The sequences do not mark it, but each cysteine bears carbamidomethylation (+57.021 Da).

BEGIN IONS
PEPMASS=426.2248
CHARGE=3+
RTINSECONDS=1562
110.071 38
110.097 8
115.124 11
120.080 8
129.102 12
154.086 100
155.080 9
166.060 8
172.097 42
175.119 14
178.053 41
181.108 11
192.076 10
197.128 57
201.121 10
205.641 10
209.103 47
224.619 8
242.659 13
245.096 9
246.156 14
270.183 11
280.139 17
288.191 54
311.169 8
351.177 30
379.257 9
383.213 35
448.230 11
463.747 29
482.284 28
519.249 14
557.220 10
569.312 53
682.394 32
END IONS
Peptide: AHAAPM[+15.9949]LSVHAR 0.99
Modifications: oxidation on M6 | Chemical formula: C54H89N19O15S | Bond coverage: 10 of 11 | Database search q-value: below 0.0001 | Precursor neutral mass: 1275.653 Da
Matched peaks:
110.07  immonium H
175.12  y1
181.11  a2
209.10  b2
224.62  b5 2+
245.10  int(PM[+15.9949])
246.16  y2
280.14  b3
351.18  b4
383.21  y3
448.23  b5
463.75  y8 2+
482.28  y4
569.31  y5
682.39  y6

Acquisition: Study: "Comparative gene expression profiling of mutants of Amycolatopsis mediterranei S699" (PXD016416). This one is from Amycolatopsis mediterranei S699. Proteome profiling compares wild type Amycolatopsis mediterranei S699 with the mutant DCO#34, which produces 24-desmethylrifamycin B, at 42 h and 96 h of growth to study how rifamycin and its analog are made. A strain that does not produce the analog serves as negative control. Sample details: material: cells. Proteins were cut into peptides with trypsin. Tandem mass spectra were obtained on Q Exactive.